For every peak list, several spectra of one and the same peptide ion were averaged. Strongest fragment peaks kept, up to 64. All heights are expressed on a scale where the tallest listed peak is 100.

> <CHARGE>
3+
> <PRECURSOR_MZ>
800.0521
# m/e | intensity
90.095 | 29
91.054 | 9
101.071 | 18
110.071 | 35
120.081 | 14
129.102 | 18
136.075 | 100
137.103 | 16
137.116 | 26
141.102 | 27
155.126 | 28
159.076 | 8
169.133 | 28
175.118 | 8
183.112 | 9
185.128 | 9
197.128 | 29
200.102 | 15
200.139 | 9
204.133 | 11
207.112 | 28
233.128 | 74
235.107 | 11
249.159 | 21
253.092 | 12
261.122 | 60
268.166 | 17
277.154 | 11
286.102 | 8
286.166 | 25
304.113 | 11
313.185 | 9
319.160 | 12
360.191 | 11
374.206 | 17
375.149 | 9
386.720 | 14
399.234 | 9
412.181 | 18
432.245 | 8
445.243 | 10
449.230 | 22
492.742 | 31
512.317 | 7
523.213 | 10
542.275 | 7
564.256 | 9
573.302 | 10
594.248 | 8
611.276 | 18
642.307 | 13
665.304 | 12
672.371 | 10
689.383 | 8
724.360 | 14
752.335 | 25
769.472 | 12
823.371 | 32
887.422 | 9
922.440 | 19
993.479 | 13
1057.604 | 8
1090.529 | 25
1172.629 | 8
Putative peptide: VPYIAQVM(cam)NDAPAVASTDYM(cam)K
Confidence: 0.30
Also possible: VPYIAQVMNDAPAVASTD(cam)YM(cam)K, 0.05; VPYIAQVMNDAPAVASTDYM(cam)K(cam), 0.05; VPYIAQVMND(cam)APAVASTDYM(cam)K, 0.05; something unlisted, 0.55
Localization is not certain.
Peak labels, taking the likeliest candidate:
- immonium Q, 101.071
- y1-H2O, 129.102
- immonium Y, 136.075
- a2, 169.133
- b2, 197.128
- b3, 360.191
- b6, 672.371

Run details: Source species: Escherichia coli. Ions fragmented via HCD.